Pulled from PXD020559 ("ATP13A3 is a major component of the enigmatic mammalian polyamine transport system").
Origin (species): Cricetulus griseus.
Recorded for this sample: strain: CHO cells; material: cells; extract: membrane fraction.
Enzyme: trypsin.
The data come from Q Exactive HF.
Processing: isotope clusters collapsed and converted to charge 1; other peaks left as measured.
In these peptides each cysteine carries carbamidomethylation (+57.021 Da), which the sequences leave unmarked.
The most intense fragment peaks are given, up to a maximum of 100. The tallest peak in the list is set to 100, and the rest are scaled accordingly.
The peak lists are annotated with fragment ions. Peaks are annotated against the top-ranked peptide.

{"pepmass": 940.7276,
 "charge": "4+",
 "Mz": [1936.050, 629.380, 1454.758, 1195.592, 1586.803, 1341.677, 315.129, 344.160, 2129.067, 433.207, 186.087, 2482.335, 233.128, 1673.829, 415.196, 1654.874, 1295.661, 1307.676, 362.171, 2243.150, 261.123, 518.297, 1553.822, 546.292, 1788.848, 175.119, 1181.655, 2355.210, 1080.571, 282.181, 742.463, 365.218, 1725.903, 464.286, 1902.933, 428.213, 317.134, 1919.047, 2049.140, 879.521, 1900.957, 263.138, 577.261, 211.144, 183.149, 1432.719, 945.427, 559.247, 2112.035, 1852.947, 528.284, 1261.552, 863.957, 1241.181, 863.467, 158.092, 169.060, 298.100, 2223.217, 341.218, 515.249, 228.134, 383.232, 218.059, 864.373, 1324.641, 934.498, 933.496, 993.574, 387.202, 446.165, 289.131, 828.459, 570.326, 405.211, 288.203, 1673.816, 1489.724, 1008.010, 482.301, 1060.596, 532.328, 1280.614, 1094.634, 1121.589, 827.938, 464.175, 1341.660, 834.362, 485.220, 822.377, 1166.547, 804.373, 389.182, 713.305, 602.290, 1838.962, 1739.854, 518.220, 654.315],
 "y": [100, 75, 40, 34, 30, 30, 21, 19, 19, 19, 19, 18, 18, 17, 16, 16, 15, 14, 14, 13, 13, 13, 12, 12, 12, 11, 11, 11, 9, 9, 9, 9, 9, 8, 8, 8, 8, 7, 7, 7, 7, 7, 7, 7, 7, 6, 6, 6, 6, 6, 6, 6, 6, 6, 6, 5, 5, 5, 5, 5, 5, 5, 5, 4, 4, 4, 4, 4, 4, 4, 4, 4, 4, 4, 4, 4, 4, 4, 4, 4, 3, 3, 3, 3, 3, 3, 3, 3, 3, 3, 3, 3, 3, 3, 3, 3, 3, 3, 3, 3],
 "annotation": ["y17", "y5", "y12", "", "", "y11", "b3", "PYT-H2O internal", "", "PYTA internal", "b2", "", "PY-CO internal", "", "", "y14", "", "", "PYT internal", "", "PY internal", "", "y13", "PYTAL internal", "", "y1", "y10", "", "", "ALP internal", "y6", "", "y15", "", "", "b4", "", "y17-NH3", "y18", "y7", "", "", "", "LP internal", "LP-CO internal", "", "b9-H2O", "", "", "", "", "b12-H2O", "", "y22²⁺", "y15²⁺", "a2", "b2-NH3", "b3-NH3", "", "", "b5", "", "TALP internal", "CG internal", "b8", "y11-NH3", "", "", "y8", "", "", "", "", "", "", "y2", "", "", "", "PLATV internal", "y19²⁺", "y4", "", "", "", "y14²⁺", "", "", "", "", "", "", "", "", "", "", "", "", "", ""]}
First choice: NAEISFDSVCGVPYTALPLATVICSTNHIPMLIR
Estimated confidence: high
Elemental formula: C166H267N43O50S3 | Theoretical neutral mass: 3758.8834 Da | Mass error: -0.6 ppm | Explained intensity: 58% | Protein's organism: Cricetulus griseus | Residues whose order the peaks leave open: N1-A2, F6-S8, V9-V12, P13-T15, P18-L19, S25-T26, M31-L32